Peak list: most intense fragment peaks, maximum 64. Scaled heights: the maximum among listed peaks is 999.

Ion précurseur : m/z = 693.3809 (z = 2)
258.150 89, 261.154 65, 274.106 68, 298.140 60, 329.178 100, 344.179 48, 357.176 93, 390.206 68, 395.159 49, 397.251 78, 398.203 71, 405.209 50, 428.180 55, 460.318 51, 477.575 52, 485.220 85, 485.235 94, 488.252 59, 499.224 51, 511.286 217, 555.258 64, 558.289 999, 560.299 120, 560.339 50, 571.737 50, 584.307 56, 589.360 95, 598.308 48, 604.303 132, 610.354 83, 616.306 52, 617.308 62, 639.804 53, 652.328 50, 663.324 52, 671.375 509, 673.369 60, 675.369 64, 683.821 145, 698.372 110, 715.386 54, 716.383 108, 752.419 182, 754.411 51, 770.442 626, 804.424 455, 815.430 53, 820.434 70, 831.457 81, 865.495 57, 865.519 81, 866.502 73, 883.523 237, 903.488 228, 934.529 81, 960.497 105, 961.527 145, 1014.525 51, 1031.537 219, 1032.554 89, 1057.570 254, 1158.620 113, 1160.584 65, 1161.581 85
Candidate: AGVTC(+71.04)IVLPAENK (confidence 0.99)
Modified residues: propionamide on C5 | Molecular formula: C60H104N16O19S | Error: +6.4 ppm | Share of listed intensity explained: 45% | Bond coverage: 7 of 12 | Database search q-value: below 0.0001 | Protein: Lon protease homolog, mitochondrial (LONP1, P36776) | Position in protein: 905-917 | Protein's organism: Homo sapiens
Peaks accounted for:
258.150 89 <?>, 261.154 65 <y2>, 274.106 68 <?>, 298.140 60 <PAE internal>, 329.178 100 <b4>, 344.179 48 <?>, 357.176 93 <?>, 390.206 68 <?>, 395.159 49 <?>, 397.251 78 <?>, 398.203 71 <?>, 405.209 50 <?>, 428.180 55 <?>, 460.318 51 <?>, 477.575 52 <?>, 485.220 85 <b5-H2O>, 485.235 94 <?>, 488.252 59 <VTC(+71.04)I internal>, 499.224 51 <?>, 511.286 217 <?>, 555.258 64 <?>, 558.289 999 <y5>, 560.299 120 <?>, 560.339 50 <?>, 571.737 50 <?>, 584.307 56 <?>, 589.360 95 <?>, 598.308 48 <b6-H2O>, 604.303 132 <?>, 610.354 83 <?>, 616.306 52 <b6>, 617.308 62 <?>, 639.804 53 <?>, 652.328 50 <?>, 663.324 52 <?>, 671.375 509 <y6>, 673.369 60 <?>, 675.369 64 <?>, 683.821 145 <?>, 698.372 110 <?>, 715.386 54 <b7>, 716.383 108 <?>, 752.419 182 <y7-H2O>, 754.411 51 <?>, 770.442 626 <y7>, 804.424 455 <?>, 815.430 53 <?>, 820.434 70 <?>, 831.457 81 <?>, 865.495 57 <?>, 865.519 81 <y8-H2O>, 866.502 73 <y8-NH3>, 883.523 237 <y8>, 903.488 228 <?>, 934.529 81 <?>, 960.497 105 <?>, 961.527 145 <?>, 1014.525 51 <?>, 1031.537 219 <?>, 1032.554 89 <?>, 1057.570 254 <y9>, 1158.620 113 <y10>, 1160.584 65 <?>, 1161.581 85 <?>
Probably co-isolated: DAGLQVSLGAAETR (2+), giving 357.176: b4; 405.209: y3; 485.235: b5; 584.307: b6; 604.303: y6; 804.424: y8; 903.488: y9

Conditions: The material is from Homo sapiens. The sample: material: cerebral cortex; clinical group: chronic traumatic encephalopathy; extract: sarkosyl-insoluble fraction. Peptides were generated by digestion with trypsin. Instrument of acquisition: timsTOF Pro.